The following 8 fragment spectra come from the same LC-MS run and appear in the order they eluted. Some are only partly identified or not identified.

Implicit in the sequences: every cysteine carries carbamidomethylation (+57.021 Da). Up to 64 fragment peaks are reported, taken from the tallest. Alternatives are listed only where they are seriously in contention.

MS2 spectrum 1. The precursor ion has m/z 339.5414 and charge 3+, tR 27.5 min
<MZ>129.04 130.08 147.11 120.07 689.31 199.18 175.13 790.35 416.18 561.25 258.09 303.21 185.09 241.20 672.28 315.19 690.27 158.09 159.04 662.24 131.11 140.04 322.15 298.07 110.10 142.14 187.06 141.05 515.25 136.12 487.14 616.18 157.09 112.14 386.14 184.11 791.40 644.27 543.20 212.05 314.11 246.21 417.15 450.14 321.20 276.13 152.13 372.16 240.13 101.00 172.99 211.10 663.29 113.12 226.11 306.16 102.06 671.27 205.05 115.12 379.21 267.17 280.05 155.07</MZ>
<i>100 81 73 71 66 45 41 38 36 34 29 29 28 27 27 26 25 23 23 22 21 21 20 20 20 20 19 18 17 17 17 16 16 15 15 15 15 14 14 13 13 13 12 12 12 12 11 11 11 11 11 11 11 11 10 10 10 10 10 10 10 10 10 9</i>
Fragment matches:
y1	147.11
y2	276.13
y6	689.31
y7	790.35
y1-H2O	129.04
a2	199.18
y6 isotope	690.27
y7 isotope	791.40
Putative peptide: LLTGTRVEK
Conf.: 0.98

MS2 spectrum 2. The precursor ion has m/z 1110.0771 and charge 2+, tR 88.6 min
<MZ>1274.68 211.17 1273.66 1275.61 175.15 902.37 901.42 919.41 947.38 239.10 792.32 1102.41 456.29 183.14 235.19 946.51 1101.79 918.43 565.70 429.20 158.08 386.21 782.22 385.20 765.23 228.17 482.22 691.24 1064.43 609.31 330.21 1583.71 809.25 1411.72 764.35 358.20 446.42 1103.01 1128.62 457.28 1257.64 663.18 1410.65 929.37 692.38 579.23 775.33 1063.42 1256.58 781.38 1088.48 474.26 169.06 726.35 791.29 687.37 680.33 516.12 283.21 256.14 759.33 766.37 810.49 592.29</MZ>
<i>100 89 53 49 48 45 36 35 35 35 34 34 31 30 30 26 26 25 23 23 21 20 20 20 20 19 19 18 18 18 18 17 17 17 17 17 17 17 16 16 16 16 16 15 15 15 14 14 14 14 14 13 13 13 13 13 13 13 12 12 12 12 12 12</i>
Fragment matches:
y1	175.15
y4	516.12
y10	1063.42
y12	1273.66
y13	1410.65
b2	256.14
b4	474.26
b7	809.25
b8	946.51
y1-NH3	158.08
y12-NH3	1256.58
b2-NH3	239.10
b3-NH3	386.21
b4-H2O	456.29
b6-NH3	691.24
b7-H2O	791.29
b8-NH3	929.37
a2	228.17
a4	446.42
a5	609.31
a6	680.33
a8	918.43
a10	1128.62
b3-H2O or y3-NH3	385.20
a7 or b14^2	781.38
y15^2 or b7-NH3	792.32
y13 isotope	1411.72
Putative peptide: RVFAYATHPIFSGNAANNLR
Conf.: 0.90

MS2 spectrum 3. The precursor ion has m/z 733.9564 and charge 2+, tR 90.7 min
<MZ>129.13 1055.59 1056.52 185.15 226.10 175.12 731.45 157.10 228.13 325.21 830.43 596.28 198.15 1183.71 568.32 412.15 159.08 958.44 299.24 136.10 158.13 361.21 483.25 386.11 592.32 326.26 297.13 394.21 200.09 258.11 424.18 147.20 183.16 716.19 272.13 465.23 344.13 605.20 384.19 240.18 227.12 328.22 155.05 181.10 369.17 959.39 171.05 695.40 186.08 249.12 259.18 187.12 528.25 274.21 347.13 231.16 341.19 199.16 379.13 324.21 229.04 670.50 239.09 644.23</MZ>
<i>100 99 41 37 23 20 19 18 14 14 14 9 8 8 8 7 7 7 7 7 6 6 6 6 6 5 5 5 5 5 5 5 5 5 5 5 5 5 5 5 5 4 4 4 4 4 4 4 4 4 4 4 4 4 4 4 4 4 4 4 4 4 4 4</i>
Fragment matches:
y1	175.12
y2	274.21
y3	361.21
y7	731.45
y8	830.43
y10	1055.59
y11	1183.71
y11^2	592.32
b2	185.15
y3-NH3	344.13
b4-H2O	394.21
a4	384.19
a2 or y1-H2O	157.10
y10 isotope	1056.52
Putative peptide: LAVKPQVSALVSVR
Conf.: 0.99

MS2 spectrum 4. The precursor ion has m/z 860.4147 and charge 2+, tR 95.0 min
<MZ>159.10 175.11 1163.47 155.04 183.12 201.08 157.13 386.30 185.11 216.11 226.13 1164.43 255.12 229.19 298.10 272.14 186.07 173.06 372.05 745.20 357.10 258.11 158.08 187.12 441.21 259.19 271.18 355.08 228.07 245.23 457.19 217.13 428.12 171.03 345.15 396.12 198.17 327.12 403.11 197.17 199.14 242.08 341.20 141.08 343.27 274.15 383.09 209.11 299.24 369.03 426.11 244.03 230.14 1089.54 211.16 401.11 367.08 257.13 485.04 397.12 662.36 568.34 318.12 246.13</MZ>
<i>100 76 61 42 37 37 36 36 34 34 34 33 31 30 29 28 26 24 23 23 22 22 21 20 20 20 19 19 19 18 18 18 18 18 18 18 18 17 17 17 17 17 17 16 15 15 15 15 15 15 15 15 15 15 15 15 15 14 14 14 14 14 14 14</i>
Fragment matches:
y1	175.11
y2	274.15
y3	345.15
b3	327.12
y1-H2O	157.13
y2-NH3	257.13
y4-NH3	457.19
a2	185.11
a4	428.12
b7 or y7	745.20
Putative peptide: VLNEM[Oxidation]AADDALSEAVR
Conf.: 0.90

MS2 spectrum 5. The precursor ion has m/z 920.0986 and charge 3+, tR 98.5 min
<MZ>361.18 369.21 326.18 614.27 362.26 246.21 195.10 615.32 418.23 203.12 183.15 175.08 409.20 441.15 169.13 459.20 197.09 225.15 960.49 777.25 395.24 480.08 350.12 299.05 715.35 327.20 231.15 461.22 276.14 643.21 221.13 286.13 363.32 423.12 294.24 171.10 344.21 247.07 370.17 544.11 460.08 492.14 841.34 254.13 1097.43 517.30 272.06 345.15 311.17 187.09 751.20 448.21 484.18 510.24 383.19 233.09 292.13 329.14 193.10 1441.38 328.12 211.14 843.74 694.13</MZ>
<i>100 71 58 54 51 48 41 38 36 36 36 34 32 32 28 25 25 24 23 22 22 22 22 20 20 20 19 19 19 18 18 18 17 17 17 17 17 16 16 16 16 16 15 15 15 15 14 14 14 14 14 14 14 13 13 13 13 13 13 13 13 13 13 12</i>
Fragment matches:
y2	246.21
y3	361.18
y4	418.23
y5	517.30
y6	614.27
y7	715.35
y10	960.49
y11	1097.43
b2	203.12
b3	350.12
b5	544.11
b6	643.21
y3-NH3	344.21
b8-H2O	841.34
a2	175.08
a4	459.20
Putative peptide: MAM[Oxidation]HGVDTPIDYLNSHGTSTPVGDVK
Conf.: 0.50
Next best: M[Oxidation]AMHGVDTPIDYLNSHGTSTPVGDVK [0.40]
Same sequence; the site is what is uncertain.

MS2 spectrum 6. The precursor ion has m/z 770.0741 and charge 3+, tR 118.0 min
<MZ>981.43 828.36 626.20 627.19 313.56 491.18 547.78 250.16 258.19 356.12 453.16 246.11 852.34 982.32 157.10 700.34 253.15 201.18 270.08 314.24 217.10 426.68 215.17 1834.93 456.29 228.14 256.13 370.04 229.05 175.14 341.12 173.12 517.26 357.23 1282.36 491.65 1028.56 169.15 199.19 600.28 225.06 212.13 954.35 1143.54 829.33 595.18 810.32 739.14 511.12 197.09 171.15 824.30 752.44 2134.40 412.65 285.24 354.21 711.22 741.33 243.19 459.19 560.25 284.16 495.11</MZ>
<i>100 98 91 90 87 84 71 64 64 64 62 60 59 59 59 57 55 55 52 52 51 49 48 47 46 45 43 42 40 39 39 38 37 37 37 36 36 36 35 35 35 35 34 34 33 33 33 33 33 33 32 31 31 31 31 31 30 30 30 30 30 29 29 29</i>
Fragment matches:
y2	246.11
y4^2	250.16
y6	741.33
y7	828.36
y9	1028.56
y10	1143.54
y16^3	600.28
b4	511.12
b4^2	256.13
b5	626.20
b5^2	313.56
b6	739.14
b6^2	370.04
b7	852.34
b7^2	426.68
b8	981.43
b8^2	491.18
b9^2	547.78
y2-H2O	228.14
b15-H2O^3	560.25
y7 isotope	829.33
b8 isotope	982.32
Putative peptide: GCHRDILELADTVSELRPVK
Conf.: 0.99

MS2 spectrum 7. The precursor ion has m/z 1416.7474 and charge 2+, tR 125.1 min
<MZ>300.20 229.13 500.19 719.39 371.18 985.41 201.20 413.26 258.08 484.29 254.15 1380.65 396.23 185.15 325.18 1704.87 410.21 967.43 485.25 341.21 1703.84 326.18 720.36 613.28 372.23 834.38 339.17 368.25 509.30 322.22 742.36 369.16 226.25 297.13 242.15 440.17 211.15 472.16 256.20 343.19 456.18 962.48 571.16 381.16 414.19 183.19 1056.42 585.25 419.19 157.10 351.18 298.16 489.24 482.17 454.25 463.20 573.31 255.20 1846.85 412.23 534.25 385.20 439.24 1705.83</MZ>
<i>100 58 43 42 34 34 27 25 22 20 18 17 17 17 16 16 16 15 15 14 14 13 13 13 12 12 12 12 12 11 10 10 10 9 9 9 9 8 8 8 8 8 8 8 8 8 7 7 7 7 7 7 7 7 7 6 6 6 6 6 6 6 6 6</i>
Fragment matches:
y3	381.16
y4	509.30
y6	719.39
y7	834.38
y8	962.48
y14	1703.84
b2	229.13
b3	300.20
b4	413.26
b5	484.29
b2-H2O	211.15
b4-NH3	396.23
a2	201.20
a4	385.20
b4 isotope	414.19
y6 isotope	720.36
y14 isotope	1704.87
Putative peptide: DLALAYSPGVAAPCLEIEKDPLKAYK
Conf.: 0.90

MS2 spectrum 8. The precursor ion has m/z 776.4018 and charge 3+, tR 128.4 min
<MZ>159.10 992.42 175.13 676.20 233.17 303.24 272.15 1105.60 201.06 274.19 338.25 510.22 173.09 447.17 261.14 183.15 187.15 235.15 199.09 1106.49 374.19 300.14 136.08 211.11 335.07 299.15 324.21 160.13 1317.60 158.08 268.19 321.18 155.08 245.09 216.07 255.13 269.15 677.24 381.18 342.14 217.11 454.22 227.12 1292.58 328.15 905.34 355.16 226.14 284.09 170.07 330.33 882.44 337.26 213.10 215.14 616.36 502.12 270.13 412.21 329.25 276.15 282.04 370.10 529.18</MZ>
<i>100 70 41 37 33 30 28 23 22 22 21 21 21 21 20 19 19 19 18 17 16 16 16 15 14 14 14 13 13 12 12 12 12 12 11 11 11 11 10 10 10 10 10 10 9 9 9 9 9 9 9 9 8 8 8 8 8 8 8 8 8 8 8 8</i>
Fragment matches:
y2	276.15
y4	510.22
b2	201.06
b3	272.15
b4-H2O	355.16
a2	173.09
imm(W)	159.10
Putative peptide: AEATILADIAHQFWHIPHEK
Conf.: 0.90

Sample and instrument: The sample was sourced from Escherichia coli. Conditions of this sample: material: cells. Digestion was done with trypsin. Source instrument: Orbitrap Fusion Lumos. MS2 resolution: low (0.5 m/z tolerance).